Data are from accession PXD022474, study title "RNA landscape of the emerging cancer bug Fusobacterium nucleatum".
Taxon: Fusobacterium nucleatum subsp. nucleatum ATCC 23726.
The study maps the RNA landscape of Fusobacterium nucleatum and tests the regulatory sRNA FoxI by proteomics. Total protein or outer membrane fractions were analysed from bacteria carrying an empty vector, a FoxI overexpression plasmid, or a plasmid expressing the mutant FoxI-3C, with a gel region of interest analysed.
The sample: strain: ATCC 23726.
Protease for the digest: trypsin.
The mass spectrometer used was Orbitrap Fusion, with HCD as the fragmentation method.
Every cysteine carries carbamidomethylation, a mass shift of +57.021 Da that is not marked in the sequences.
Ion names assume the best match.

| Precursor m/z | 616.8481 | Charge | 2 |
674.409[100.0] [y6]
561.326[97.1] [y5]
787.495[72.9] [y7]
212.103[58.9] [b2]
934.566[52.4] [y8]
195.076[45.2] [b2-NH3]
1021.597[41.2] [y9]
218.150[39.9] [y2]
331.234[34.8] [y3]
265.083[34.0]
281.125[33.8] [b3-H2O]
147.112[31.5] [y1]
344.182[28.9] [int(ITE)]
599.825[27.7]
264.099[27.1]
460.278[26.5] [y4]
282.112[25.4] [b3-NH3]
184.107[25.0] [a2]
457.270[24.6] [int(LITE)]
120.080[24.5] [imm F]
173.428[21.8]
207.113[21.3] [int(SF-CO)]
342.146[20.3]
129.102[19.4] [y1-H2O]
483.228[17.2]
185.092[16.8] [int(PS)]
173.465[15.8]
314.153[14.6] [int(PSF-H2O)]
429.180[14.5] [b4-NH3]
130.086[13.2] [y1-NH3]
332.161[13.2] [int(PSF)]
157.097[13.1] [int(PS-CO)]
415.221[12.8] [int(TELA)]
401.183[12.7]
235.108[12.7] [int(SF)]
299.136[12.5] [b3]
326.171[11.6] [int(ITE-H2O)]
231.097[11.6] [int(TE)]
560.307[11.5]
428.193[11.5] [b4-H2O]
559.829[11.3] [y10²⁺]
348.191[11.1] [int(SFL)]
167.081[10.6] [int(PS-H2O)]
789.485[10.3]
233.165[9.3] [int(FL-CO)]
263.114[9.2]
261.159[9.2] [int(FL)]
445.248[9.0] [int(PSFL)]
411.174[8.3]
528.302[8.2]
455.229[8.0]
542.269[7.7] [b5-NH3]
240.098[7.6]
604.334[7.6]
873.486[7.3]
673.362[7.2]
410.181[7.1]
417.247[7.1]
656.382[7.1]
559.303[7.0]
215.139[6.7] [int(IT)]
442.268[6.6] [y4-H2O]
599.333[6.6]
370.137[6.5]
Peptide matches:
- NPSFLITELAK (99%)
Mods: none; Calculated mass: 1231.6812 Da; Mass error: +0.3 ppm; Bonds covered: 10 of 10; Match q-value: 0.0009; Observed mass: 1231.682 Da; Order not shown by the fragments: none